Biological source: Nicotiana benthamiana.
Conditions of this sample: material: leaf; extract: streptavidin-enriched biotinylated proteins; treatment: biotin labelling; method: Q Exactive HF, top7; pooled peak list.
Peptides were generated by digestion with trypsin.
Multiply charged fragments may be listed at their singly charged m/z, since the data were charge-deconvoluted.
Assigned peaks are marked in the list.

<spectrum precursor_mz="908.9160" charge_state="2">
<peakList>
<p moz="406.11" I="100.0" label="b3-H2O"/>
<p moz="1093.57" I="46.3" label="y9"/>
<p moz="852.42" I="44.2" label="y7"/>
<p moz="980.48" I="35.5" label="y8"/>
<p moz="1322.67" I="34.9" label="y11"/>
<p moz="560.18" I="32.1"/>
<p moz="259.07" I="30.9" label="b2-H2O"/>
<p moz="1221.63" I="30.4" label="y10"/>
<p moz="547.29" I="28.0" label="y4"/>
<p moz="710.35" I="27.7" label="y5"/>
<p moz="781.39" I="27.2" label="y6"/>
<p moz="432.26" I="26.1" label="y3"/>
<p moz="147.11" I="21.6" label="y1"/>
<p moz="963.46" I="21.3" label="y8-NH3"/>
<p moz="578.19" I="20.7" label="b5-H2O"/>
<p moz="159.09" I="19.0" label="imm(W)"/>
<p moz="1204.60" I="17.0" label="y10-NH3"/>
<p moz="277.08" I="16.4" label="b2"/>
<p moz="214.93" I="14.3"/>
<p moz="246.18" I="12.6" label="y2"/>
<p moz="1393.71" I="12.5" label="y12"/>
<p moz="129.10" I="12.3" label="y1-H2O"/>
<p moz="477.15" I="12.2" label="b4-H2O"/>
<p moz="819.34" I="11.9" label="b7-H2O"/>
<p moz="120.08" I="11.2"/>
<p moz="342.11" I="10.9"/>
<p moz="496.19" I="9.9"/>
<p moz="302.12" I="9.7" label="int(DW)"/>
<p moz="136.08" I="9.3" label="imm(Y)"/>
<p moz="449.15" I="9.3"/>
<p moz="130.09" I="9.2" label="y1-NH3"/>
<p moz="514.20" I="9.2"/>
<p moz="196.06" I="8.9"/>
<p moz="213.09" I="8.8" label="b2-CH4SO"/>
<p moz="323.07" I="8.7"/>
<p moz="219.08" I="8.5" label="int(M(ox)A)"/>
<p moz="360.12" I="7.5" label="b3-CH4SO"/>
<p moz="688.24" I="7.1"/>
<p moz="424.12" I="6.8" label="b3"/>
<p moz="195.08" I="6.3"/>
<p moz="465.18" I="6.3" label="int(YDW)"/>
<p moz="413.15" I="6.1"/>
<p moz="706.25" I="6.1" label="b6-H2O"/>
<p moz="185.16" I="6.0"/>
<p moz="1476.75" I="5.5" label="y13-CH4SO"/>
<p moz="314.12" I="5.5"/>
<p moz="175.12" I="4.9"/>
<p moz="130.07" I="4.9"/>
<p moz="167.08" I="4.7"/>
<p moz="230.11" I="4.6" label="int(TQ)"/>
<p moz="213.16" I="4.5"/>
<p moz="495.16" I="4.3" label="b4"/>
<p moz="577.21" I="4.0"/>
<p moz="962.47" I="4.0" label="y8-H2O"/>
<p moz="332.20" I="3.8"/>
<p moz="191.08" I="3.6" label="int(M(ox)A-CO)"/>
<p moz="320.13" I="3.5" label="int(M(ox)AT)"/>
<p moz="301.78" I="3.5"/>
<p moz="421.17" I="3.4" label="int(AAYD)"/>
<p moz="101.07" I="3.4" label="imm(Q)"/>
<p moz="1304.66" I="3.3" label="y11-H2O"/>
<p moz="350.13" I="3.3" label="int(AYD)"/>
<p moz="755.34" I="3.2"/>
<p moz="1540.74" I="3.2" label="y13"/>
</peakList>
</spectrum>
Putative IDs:
  EM(ox)M(ox)ATQLQAAYDWVK - 0.99
Matched intensity: 80%
Cleavages seen: 13 of 14
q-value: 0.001
Observed mass: 1815.817 Da
Stretches of unproven order: E1-M2